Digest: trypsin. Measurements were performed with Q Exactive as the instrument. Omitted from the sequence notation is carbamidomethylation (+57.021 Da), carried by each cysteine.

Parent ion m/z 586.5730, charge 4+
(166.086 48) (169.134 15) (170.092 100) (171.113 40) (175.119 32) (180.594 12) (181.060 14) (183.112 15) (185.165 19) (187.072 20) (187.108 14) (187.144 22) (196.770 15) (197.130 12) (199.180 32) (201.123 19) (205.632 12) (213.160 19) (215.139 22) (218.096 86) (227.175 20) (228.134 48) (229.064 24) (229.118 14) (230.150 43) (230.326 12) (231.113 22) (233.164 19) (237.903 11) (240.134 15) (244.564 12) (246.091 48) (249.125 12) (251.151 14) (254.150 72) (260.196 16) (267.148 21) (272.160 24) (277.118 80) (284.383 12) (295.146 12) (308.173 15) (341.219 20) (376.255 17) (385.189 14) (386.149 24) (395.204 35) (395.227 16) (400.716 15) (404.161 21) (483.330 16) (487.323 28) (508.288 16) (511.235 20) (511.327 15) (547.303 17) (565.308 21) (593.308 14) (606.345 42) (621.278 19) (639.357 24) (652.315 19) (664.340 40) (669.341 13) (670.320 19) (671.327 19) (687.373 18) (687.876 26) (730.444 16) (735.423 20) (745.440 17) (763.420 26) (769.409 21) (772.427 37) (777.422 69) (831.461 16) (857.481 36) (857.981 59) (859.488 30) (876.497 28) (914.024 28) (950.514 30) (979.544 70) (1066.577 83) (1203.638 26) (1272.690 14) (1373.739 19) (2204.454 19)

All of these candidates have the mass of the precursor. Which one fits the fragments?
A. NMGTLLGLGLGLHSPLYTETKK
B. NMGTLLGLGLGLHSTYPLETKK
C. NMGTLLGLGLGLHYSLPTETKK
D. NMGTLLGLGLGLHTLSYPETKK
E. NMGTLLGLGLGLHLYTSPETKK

Answer: A
b and y ions matched to peaks: 14 for A, 12 for B, 12 for C, 11 for D and 12 for E.

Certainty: 99%
Peak assignments:
376.255 → y3
606.345 → y5
769.409 → y6
979.544 → y8
1066.577 → y9
1203.638 → y10
1373.739 → y12
687.373 → y12++
772.427 → y14++
857.481 → y16++
914.024 → y17++
246.091 → b2
404.161 → b4
639.357 → b13++
763.420 → y14-H2O++
229.064 → b2-NH3
386.149 → b4-H2O
669.341 → b7-H2O
670.320 → b7-NH3
218.096 → a2
228.134 → internal GLG
254.150 → internal GTL-H2O
272.160 → internal GTL
308.173 → internal GLH
341.219 → internal LGLG
395.204 → internal GLHS
687.876 → y12++ iso1
857.981 → y16++ iso1